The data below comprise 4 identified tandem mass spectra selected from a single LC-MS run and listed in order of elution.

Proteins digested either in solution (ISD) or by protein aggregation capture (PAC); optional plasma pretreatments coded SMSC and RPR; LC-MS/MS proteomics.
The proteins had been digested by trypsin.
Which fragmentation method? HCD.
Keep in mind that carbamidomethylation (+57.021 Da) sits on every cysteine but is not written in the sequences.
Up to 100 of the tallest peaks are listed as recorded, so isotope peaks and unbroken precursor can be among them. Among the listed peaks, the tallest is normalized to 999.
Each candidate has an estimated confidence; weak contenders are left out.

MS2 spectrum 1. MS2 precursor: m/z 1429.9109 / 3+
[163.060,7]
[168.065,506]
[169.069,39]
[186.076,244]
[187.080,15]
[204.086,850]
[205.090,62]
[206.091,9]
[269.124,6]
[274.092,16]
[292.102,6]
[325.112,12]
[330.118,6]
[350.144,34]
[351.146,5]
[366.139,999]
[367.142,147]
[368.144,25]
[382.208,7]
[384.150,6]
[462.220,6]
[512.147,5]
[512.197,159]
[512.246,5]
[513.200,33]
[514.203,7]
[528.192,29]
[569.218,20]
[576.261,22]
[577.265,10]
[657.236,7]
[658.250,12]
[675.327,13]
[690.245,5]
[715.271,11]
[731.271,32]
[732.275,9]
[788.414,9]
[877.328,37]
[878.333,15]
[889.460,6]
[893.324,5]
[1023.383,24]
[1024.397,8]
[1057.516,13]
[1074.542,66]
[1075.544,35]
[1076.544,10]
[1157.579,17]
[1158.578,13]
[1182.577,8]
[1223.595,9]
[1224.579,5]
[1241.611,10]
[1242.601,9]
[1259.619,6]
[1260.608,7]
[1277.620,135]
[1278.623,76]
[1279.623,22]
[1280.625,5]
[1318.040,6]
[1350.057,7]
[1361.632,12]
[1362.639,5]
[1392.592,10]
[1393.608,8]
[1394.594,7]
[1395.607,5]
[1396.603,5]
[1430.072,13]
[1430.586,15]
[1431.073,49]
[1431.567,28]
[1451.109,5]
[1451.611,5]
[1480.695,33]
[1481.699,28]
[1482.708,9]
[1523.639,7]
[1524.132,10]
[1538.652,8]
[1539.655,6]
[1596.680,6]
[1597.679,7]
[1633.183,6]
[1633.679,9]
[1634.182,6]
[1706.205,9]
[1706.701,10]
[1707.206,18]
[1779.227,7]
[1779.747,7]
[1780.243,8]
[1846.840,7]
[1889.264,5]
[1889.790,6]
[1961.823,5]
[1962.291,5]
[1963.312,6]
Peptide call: NATLVNEADK, glycosylated (about 3211 Da of glycan, composition uncertain), taking the precursor as the M+2 isotope peak
Estimated confidence: 90%
Marked peaks: oxonium HexNAc-2H2O 168.07 | oxonium HexNAc-2H2O isotope 169.07 | oxonium HexNAc-H2O 186.08 | oxonium HexNAc-H2O isotope 187.08 | oxonium HexNAc 204.09 | oxonium HexNAc isotope 205.09 | oxonium NeuAc-H2O 274.09 | oxonium HexHexNAc 366.14 | oxonium HexHexNAc isotope 367.14 | oxonium HexHexNAc 2nd isotope 368.14 | oxonium HexHexNAcFuc 512.20 | oxonium HexHexNAcFuc isotope 513.20 | oxonium HexHexNAcFuc 2nd isotope 514.20 | oxonium Hex2HexNAc 528.19 | y5 576.26 | y5 isotope 577.27 | y6 675.33 | Y0 1074.54 | Y0 isotope 1075.54 | Y0 2nd isotope 1076.54 | Y1 1277.62 | Y1 isotope 1278.62 | Y1 2nd isotope 1279.62 | Y1 3rd isotope 1280.63 | Y2 1480.70 | Y2 isotope 1481.70 | Y2 2nd isotope 1482.71

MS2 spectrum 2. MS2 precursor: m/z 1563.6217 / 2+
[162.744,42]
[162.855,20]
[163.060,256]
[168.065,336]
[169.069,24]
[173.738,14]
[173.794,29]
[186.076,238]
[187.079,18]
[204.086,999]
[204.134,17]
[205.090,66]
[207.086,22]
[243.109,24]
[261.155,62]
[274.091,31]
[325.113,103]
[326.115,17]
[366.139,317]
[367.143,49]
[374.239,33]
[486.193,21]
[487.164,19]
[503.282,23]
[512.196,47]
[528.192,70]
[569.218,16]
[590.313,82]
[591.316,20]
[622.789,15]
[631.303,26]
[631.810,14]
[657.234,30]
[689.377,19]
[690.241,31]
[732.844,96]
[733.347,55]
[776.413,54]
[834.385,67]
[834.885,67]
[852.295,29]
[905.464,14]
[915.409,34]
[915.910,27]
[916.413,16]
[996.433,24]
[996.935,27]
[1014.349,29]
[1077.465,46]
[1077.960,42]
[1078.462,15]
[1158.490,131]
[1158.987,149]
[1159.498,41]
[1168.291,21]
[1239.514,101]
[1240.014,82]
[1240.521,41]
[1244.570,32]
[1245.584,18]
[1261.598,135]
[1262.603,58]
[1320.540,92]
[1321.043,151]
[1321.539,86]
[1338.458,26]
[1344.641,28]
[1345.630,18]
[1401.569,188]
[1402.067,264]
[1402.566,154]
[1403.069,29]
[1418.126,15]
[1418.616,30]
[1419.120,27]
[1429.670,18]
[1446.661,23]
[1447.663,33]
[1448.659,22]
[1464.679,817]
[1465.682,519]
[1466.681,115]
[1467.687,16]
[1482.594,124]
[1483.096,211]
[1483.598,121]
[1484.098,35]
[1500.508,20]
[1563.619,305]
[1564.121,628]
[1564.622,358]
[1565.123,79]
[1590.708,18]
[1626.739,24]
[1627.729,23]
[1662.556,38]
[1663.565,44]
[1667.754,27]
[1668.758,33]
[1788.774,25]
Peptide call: NQNESVSEIGGK, glycosylated (about 1865 Da of glycan, composition uncertain)
Estimated confidence: 90%
Marked peaks: oxonium HexNAc-2H2O 168.07 | oxonium HexNAc-2H2O isotope 169.07 | oxonium HexNAc-H2O 186.08 | oxonium HexNAc-H2O isotope 187.08 | oxonium HexNAc 204.09 | y2 204.13 | oxonium HexNAc isotope 205.09 | b2 243.11 | y3 261.16 | oxonium HexHexNAc 366.14 | oxonium HexHexNAc isotope 367.14 | y4 374.24 | b4 486.19 | y5 503.28 | oxonium Hex2HexNAc 528.19 | y6 590.31 | y6 isotope 591.32 | Y0 2+ 631.30 | Y0 2+ isotope 631.81 | y7 689.38 | Y1 2+ 732.84 | Y1 2+ isotope 733.35 | y8 776.41 | Y2 2+ 834.39 | Y2 2+ isotope 834.89 | Y3 2+ 915.41 | Y3 2+ isotope 915.91 | Y3 2+ 2nd isotope 916.41 | Y4 2+ 996.43 | Y4 2+ isotope 996.94 | Y5 2+ 1077.47 | Y5 2+ isotope 1077.96 | Y5 2+ 2nd isotope 1078.46 | Y0 1261.60 | Y0 isotope 1262.60 | Y1 1464.68 | Y1 isotope 1465.68 | Y1 2nd isotope 1466.68 | Y1 3rd isotope 1467.69 | precursor 2+ 1563.62 | precursor 2+ isotope 1564.12 | precursor 2+ 2nd isotope 1564.62 | precursor 2+ 3rd isotope 1565.12 | Y2 1667.75 | Y2 isotope 1668.76

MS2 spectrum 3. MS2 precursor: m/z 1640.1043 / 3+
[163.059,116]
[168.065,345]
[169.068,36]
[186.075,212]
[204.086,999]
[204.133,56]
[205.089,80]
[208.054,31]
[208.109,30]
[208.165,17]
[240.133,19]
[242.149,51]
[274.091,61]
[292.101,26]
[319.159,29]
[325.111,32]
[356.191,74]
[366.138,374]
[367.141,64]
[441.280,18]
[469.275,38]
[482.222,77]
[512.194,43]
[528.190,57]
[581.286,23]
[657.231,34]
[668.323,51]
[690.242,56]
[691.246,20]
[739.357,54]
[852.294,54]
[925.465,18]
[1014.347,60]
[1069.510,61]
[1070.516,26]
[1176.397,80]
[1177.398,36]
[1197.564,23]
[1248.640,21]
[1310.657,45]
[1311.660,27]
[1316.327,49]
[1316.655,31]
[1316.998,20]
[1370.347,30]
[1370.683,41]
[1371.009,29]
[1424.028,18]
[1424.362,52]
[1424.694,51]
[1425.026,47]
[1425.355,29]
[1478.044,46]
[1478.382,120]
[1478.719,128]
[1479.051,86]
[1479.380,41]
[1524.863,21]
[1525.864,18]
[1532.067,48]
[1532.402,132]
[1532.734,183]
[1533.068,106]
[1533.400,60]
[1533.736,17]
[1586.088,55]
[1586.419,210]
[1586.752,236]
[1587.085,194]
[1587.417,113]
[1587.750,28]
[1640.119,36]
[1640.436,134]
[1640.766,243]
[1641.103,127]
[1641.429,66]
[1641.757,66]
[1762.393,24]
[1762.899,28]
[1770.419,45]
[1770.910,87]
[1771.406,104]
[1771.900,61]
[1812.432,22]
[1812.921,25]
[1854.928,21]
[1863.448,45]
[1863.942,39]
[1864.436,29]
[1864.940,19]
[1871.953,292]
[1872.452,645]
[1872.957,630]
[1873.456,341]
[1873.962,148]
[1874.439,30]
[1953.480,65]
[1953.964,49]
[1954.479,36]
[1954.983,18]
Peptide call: IQNILSEKPTVTTVYANNGSVLQGSSVASVYDGK carrying about 1378 Da of N-glycan of unsettled composition
Estimated confidence: 90%
Marked peaks: oxonium HexNAc-2H2O 168.07 | oxonium HexNAc-2H2O isotope 169.07 | oxonium HexNAc-H2O 186.08 | oxonium HexNAc 204.09 | y2 204.13 | oxonium HexNAc isotope 205.09 | b2 242.15 | y3 319.16 | b3 356.19 | oxonium HexHexNAc 366.14 | oxonium HexHexNAc isotope 367.14 | a4 441.28 | b4 469.28 | y4 482.22 | oxonium Hex2HexNAc 528.19 | y5 581.29 | y6 668.32 | y7 739.36 | y9 925.47 | y11 1069.51 | y11 isotope 1070.52 | y12 1197.56 | y13 1310.66 | y13 isotope 1311.66 | Y4 3+ 1424.03 | Y4 3+ isotope 1424.36 | Y4 3+ 2nd isotope 1424.69 | Y4 3+ 3rd isotope 1425.03 | Y5 3+ 1478.04 | Y5 3+ isotope 1478.38 | Y5 3+ 2nd isotope 1478.72 | Y5 3+ 3rd isotope 1479.05 | b14 1524.86 | b14 isotope 1525.86 | Y0 2+ 1770.42 | Y0 2+ isotope 1770.91 | Y0 2+ 2nd isotope 1771.41 | Y0 2+ 3rd isotope 1771.90 | Y1 2+ 1871.95 | Y1 2+ isotope 1872.45 | Y1 2+ 2nd isotope 1872.96 | Y1 2+ 3rd isotope 1873.46

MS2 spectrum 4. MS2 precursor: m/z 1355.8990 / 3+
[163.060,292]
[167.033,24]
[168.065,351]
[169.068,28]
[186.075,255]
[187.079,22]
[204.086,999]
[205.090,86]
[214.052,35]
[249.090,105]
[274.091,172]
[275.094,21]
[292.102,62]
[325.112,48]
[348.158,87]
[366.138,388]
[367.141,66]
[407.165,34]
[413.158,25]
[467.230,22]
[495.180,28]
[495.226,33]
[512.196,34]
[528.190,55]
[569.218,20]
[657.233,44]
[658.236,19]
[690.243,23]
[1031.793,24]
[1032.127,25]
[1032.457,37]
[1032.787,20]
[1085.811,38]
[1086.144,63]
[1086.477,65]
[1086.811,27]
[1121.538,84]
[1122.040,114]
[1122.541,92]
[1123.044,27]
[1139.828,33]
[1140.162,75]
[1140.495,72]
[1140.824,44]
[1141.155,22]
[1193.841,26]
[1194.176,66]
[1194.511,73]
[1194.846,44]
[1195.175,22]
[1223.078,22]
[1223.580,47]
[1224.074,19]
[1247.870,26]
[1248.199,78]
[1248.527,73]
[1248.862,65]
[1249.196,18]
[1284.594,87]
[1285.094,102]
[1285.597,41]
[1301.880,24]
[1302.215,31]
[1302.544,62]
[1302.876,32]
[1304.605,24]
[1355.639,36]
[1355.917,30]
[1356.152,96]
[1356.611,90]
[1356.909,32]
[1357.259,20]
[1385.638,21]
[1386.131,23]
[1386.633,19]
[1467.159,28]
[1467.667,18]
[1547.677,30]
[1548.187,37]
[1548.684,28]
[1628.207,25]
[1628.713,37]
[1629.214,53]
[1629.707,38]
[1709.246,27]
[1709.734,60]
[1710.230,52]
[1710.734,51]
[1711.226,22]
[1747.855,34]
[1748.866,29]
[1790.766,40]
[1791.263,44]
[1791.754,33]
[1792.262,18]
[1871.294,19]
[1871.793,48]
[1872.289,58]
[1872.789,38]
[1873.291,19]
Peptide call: TM(+15.99)VFPVMYLNESVHIDK carrying about 2027 Da of N-glycan of unsettled composition
Estimated confidence: 90%
Marked peaks: oxonium HexNAc-2H2O 168.07 | oxonium HexNAc-2H2O isotope 169.07 | oxonium HexNAc-H2O 186.08 | oxonium HexNAc-H2O isotope 187.08 | oxonium HexNAc 204.09 | oxonium HexNAc isotope 205.09 | b2 249.09 | b3 348.16 | oxonium HexHexNAc 366.14 | oxonium HexHexNAc isotope 367.14 | a4 467.23 | b4 495.23 | oxonium Hex2HexNAc 528.19 | Y1 2+ 1121.54 | Y1 2+ isotope 1122.04 | Y1 2+ 2nd isotope 1122.54 | Y1 2+ 3rd isotope 1123.04 | Y2 2+ 1223.08 | Y2 2+ isotope 1223.58 | Y2 2+ 2nd isotope 1224.07